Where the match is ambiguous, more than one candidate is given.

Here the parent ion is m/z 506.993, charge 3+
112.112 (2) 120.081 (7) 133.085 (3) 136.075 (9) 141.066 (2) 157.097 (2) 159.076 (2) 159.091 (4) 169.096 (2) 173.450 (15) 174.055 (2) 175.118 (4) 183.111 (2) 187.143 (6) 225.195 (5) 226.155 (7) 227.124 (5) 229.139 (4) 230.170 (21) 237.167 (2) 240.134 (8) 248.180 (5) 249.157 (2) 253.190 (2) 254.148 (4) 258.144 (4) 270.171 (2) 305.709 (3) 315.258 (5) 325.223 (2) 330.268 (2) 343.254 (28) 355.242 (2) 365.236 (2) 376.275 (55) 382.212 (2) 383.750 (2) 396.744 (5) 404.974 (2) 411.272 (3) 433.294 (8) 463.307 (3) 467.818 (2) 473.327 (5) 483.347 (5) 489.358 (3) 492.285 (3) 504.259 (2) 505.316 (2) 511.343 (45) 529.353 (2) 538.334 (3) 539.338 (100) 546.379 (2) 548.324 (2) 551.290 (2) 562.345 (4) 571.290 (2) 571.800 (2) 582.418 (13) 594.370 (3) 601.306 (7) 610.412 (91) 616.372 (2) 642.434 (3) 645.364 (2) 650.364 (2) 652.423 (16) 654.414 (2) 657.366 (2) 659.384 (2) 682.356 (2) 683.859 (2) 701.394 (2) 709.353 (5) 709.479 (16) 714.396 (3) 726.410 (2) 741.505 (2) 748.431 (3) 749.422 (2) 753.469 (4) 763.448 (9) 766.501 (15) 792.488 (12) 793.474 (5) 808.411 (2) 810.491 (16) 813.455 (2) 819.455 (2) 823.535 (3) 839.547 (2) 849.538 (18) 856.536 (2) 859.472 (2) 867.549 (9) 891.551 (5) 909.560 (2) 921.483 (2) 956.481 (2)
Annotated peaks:
376.275,y1
539.338,y2
270.171,y2²⁺
652.423,y3
753.469,y4
810.491,y5
909.560,y6
343.254,b1
511.343,b3
610.412,b4
709.479,b5
766.501,b6
867.549,b7
792.488,y5-H2O
396.744,y5-H2O²⁺
891.551,y6-H2O
849.538,b7-H2O
315.258,a1
483.347,a3
582.418,a4
141.066,int(GT-H2O)
157.097,int(VG)
159.076,int(GT)
169.096,int(PA)
240.134,int(VGT-H2O)
258.144,int(VGT)
136.075,imm Y
230.170,cleaved tag
Sequences that fit:
#1 (+229.16)-LPAVVGTLYK(+229.16)	0.99
Modifications: a TMT 6/10/11-plex tag on the N-terminus and a TMT 6/10/11-plex tag on K10
Formula: C67[13C]8H125N13[15N]2O17
Monoisotopic mass: 1517.9587 Da
Matched intensity: 69%
Cleavages seen: 8 of 9
Neutral mass: 1517.957 Da

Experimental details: This one is from Arabidopsis thaliana. Digestion: trypsin. Which instrument and fragmentation? Q Exactive and HCD.